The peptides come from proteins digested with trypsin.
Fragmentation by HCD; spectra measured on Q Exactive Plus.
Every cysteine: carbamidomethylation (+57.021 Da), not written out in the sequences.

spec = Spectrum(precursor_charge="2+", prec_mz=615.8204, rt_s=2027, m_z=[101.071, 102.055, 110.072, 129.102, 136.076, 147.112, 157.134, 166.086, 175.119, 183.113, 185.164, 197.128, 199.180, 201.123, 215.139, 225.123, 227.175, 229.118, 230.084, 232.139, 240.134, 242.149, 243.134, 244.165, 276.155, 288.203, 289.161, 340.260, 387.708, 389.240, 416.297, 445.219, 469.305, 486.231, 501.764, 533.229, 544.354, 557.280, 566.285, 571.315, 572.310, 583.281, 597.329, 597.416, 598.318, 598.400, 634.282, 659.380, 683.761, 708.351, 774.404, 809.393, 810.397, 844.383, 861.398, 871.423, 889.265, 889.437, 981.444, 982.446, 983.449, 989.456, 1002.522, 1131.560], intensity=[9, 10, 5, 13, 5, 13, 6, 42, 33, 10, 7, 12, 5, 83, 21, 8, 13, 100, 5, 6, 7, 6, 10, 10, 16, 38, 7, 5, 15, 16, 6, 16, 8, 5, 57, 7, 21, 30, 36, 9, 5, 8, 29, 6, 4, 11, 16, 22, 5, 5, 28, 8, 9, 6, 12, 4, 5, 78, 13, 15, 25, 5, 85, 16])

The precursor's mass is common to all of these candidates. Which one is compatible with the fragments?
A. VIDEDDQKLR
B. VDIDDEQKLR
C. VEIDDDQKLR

C, VEIDDDQKLR. Series b and y, matched ions: 9 for A, 6 for B and 14 for C.

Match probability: 99%
Ion assignments: 101.071 -> imm. Q | 102.055 -> imm. E | 175.119 -> y1 | 201.123 -> a2 | 215.139 -> int. EI-CO | 225.123 -> int. EI-H2O | 229.118 -> b2 | 243.134 -> int. EI | 288.203 -> y2 | 387.708 -> y6++ | 416.297 -> y3 | 445.219 -> y7++ | 501.764 -> y8++ | 544.354 -> y4 | 557.280 -> y9-H2O++ | 566.285 -> y9++ | 659.380 -> y5 | 774.404 -> y6 | 871.423 -> y7-H2O | 889.437 -> y7 | 1002.522 -> y8 | 1131.560 -> y9